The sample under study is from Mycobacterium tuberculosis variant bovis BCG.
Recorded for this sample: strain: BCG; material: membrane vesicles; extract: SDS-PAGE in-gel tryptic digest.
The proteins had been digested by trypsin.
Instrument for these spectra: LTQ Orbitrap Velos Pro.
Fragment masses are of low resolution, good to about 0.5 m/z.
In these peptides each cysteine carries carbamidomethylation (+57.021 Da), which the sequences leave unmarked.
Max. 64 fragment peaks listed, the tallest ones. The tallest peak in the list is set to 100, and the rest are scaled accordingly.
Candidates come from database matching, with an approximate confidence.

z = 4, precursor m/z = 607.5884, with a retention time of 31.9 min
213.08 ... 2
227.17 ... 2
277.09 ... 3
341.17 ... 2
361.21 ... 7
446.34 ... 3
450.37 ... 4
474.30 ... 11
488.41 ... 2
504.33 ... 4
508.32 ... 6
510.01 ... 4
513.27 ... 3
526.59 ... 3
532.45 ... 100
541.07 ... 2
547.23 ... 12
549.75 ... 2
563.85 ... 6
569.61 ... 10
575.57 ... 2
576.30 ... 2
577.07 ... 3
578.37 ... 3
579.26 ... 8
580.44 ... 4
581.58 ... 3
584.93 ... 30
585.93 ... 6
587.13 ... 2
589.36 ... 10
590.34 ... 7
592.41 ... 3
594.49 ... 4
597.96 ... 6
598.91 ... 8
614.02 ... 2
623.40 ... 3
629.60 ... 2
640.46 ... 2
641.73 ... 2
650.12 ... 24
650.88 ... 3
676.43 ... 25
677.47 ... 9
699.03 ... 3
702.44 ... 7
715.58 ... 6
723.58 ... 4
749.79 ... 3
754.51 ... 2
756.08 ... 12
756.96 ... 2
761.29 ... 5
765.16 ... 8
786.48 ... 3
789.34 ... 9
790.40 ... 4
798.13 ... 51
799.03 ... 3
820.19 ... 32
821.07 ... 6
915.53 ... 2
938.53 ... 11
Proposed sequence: KAGYRPQLIVGDPDQISTEVLK, 99%
Mods: none; Chemical formula: C108H179N29O34; Theoretical neutral mass: 2426.3169 Da; Precursor mass error: +3.1 ppm; Cleavages seen: 8 of 21; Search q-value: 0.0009; Neutral mass: 2426.324 Da; Residues whose order the peaks leave open: K1-R5, P6-G11, P13-D14, E19-K22
Fragment matches:
- 488.41: y4+
- 589.36: y5+
- 676.43: y6+
- 789.34: y7+
- 576.30: b5+
- 592.41: b11++
- 650.12: b12++
- 756.08: b14++
- 820.19: b15++
- 547.23: b15+++
- 584.93: b16+++
- 677.47: y6+ M+1
- 790.40: y7+ M+1